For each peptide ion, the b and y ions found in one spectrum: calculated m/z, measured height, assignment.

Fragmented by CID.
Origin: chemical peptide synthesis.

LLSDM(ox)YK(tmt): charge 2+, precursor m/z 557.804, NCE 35
mz[227.175] = 22 b2
mz[376.276] = 67 y1
mz[429.234] = 11 b4
mz[444.720] = 100 y5^2
mz[501.262] = 22 y6^2
mz[539.339] = 78 y2
mz[686.374] = 33 y3
mz[739.333] = 11 b6
mz[801.401] = 22 y4
mz[888.433] = 67 y5

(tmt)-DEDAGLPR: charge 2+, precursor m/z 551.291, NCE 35
mz[175.119] = 2 y1
mz[272.172] = 3 y2
mz[345.197] = 8 b1
mz[385.256] = 1 y3
mz[442.277] = 2 y4
mz[474.240] = 6 b2
mz[513.314] = 100 y5
mz[589.267] = 92 b3
mz[628.341] = 5 y6
mz[660.304] = 2 b4
mz[717.325] = 9 b5
mz[757.384] = 7 y7
mz[830.409] = 23 b6
mz[927.462] = 3 b7

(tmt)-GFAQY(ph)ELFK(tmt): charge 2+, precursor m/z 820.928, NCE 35
mz[287.192] = 22 b1
mz[376.276] = 100 y1
mz[434.260] = 38 b2
mz[504.754] = 12 y5^2
mz[505.297] = 43 b3
mz[523.344] = 46 y2
mz[604.302] = 2 y7^2
mz[633.356] = 45 b4
mz[636.428] = 38 y3
mz[677.836] = 13 y8^2
mz[765.471] = 63 y4
mz[876.385] = 59 b5
mz[1005.428] = 26 b6
mz[1008.500] = 23 y5
mz[1118.512] = 24 b7
mz[1136.559] = 13 y6
mz[1207.596] = 38 y7
mz[1265.581] = 35 b8
mz[1354.665] = 14 y8

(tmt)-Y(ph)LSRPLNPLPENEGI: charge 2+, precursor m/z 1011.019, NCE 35
mz[432.209] = 6 y4
mz[473.200] = 13 b1
mz[561.251] = 2 y5
mz[577.302] = 12 b7^2
mz[586.284] = 10 b2
mz[625.828] = 8 b8^2
mz[658.304] = 83 y6
mz[673.316] = 11 b3
mz[674.865] = 4 y12^2
mz[682.370] = 45 b9^2
mz[718.381] = 1 y13^2
mz[730.897] = 8 b10^2
mz[771.388] = 11 y7
mz[774.923] = 7 y14^2
mz[795.418] = 68 b11^2
mz[829.417] = 51 b4
mz[852.440] = 45 b12^2
mz[868.441] = 40 y8
mz[916.961] = 88 b13^2
mz[926.470] = 7 b5
mz[945.472] = 55 b14^2
mz[982.484] = 28 y9
mz[1039.554] = 24 b6
mz[1153.597] = 71 b7
mz[1192.621] = 24 y11
mz[1250.650] = 5 b8
mz[1348.722] = 6 y12
mz[1363.734] = 100 b9
mz[1435.754] = 9 y13
mz[1548.838] = 7 y14
mz[1589.829] = 4 b11
mz[1703.872] = 2 b12

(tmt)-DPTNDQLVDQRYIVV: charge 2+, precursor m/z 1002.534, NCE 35
mz[345.197] = 23 b1
mz[543.298] = 2 b3
mz[649.403] = 2 y5
mz[657.341] = 6 b4
mz[756.386] = 10 b11^2
mz[772.367] = 52 b5
mz[777.462] = 100 y6
mz[830.439] = 2 y14^2
mz[837.918] = 12 b12^2
mz[892.489] = 9 y7
mz[894.460] = 35 b13^2
mz[900.426] = 9 b6
mz[943.994] = 42 b14^2
mz[991.557] = 1 y8
mz[1013.510] = 7 b7
mz[1104.641] = 3 y9
mz[1112.578] = 15 b8
mz[1227.605] = 90 b9
mz[1232.700] = 24 y10
mz[1347.727] = 3 y11
mz[1355.664] = 2 b10
mz[1461.770] = 1 y12
mz[1659.870] = 33 y14

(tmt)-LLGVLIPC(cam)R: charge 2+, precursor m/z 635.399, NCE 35
mz[335.150] = 1 y2
mz[343.254] = 56 b1
mz[432.202] = 53 y3
mz[456.338] = 46 b2
mz[513.360] = 23 b3
mz[545.286] = 21 y4
mz[612.428] = 47 b4
mz[658.370] = 35 y5
mz[725.512] = 74 b5
mz[757.439] = 13 y6
mz[814.460] = 76 y7
mz[838.596] = 100 b6
mz[927.544] = 79 y8
mz[1095.680] = 12 b8

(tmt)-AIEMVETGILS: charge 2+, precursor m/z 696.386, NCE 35
mz[219.134] = 12 y2
mz[490.287] = 25 y5
mz[619.330] = 25 y6
mz[674.374] = 37 b4
mz[773.443] = 37 b5
mz[902.485] = 50 b6
mz[1003.533] = 12 b7
mz[1060.555] = 87 b8
mz[1173.639] = 100 b9

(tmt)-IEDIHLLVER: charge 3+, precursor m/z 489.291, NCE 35
mz[175.119] = 1 y1
mz[383.732] = 14 y6^2
mz[403.230] = 5 y3
mz[419.237] = 16 b5^2
mz[440.274] = 100 y7^2
mz[472.297] = 1 b2
mz[475.779] = 14 b6^2
mz[516.314] = 15 y4
mz[532.321] = 4 b7^2
mz[581.855] = 2 b8^2
mz[587.324] = 59 b3
mz[629.398] = 20 y5
mz[646.377] = 3 b9^2
mz[700.408] = 9 b4

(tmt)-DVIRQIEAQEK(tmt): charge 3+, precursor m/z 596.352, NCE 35
mz[345.197] = 32 b1
mz[352.711] = 3 y4^2
mz[357.229] = 23 b4^2
mz[376.276] = 45 y1
mz[421.258] = 19 b5^2
mz[444.266] = 19 b2
mz[473.774] = 3 y6^2
mz[477.800] = 6 b6^2
mz[505.318] = 32 y2
mz[542.322] = 68 b7^2
mz[557.350] = 32 b3
mz[577.840] = 26 b8^2
mz[615.854] = 16 y8^2
mz[633.377] = 26 y3
mz[641.869] = 29 b9^2
mz[672.396] = 16 y9^2
mz[704.414] = 74 y4
mz[706.391] = 42 b10^2
mz[713.451] = 13 b4
mz[721.930] = 100 y10^2
mz[833.457] = 29 y5
mz[946.541] = 13 y6
mz[954.593] = 3 b6
mz[1074.599] = 10 y7
mz[1083.636] = 6 b7
mz[1154.673] = 3 b8
mz[1282.732] = 3 b9

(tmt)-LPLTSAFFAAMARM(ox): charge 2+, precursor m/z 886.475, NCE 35
mz[343.254] = 88 b1
mz[553.391] = 12 b3
mz[803.952] = 50 b13^2
mz[812.508] = 25 b6
mz[813.375] = 38 y7
mz[960.443] = 12 y8
mz[1429.697] = 100 y13